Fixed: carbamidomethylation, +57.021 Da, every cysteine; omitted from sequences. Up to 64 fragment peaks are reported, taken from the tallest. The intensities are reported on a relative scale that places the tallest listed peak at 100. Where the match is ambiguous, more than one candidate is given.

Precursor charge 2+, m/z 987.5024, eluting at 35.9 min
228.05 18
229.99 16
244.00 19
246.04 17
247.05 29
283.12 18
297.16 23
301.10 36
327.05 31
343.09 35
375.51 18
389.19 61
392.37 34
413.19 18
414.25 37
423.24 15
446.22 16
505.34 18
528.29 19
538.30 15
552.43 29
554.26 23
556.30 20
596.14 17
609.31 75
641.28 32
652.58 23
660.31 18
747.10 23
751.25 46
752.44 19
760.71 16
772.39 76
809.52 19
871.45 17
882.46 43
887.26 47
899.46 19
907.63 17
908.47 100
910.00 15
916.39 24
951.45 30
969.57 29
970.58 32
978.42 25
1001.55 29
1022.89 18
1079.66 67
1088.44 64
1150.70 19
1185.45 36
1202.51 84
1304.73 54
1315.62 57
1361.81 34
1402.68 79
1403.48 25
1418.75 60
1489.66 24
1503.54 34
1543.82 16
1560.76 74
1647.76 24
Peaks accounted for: {"908.47": "y23++", "1079.66": "y13+", "1418.75": "y18+", "1304.73": "y16+", "1361.81": "y17+", "327.05": "b4+ or y3+", "951.45": "y11+", "978.42": "precursor-H2O++", "1489.66": "y19+", "1647.76": "b22+ or y21+", "556.30": "b7+", "528.29": "a7+", "809.52": "y9+", "1150.70": "y14+", "228.05": "a3+", "538.30": "b7-H2O+", "423.24": "y4-NH3+"}
Top hit: ASPAGTAGGPGAGAAAGGTGPLAAR[Label:13C(6)15N(4)], 99%
Modifications: a heavy SILAC label on R25
Precursor mass error: -2.6 ppm
Matched intensity: 27%

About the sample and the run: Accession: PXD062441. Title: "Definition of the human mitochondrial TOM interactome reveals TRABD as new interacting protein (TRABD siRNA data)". Biological source: Homo sapiens. Sample conditions: strain: HEK293 Flp-In T-REx; material: whole cell lysate; medium: SILAC DMEM high glucose with 10% dialyzed FBS; time: 72 h after siRNA transfection; silac mix: TRABD siRNA versus non-targeting siRNA. Digest: trypsin. For these measurements the instrument was Orbitrap Ascend and fragmentation was done by HCD. Expect fragment mass errors of up to 0.5 m/z.